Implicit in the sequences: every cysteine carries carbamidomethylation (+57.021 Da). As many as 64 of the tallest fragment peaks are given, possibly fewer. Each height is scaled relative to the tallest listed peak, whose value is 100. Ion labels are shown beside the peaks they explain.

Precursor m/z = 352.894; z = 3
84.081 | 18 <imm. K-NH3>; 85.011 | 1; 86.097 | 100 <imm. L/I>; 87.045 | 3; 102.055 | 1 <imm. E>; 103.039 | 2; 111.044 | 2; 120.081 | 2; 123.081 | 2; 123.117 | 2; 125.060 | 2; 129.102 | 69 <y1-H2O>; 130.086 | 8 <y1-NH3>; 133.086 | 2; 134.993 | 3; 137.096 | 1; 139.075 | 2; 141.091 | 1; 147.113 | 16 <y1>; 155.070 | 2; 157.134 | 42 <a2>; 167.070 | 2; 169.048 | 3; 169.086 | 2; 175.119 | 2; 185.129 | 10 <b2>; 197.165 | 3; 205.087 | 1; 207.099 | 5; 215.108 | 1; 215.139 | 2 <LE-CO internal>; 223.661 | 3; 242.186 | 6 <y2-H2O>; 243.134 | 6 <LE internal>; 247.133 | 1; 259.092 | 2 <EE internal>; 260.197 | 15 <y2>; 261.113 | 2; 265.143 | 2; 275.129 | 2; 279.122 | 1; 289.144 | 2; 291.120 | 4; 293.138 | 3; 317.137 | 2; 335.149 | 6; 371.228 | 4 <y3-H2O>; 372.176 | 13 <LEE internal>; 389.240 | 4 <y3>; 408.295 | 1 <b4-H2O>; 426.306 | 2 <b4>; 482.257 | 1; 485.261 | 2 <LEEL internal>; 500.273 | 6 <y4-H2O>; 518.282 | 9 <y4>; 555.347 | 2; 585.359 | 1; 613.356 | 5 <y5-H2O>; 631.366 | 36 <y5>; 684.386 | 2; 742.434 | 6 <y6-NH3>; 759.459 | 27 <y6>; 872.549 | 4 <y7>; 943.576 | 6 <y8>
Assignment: LALKLEELK
P(correct): 0.99
Elemental formula: C49H89N11O14 | Monoisotopic mass: 1055.6590 Da | Explained intensity: 84% | Bond coverage: 8 of 8 | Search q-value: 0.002 | Taxon: Saccharomyces cerevisiae

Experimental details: Organisms in this study: Chlamydomonas reinhardtii and Saccharomyces cerevisiae. The study asks how the ER membrane protein Ema19 affects the fate of mitochondrial precursor proteins that fail to be imported in yeast. Experimental condition: material: cell lysate; medium: full medium with 2% glucose; extract: GFP-Trap co-immunoprecipitation, on-bead tryptic digest. The enzyme used for digestion was trypsin. MS instrument: Q Exactive HF. Fragments with a clear isotope pattern were recalculated as singly charged ions.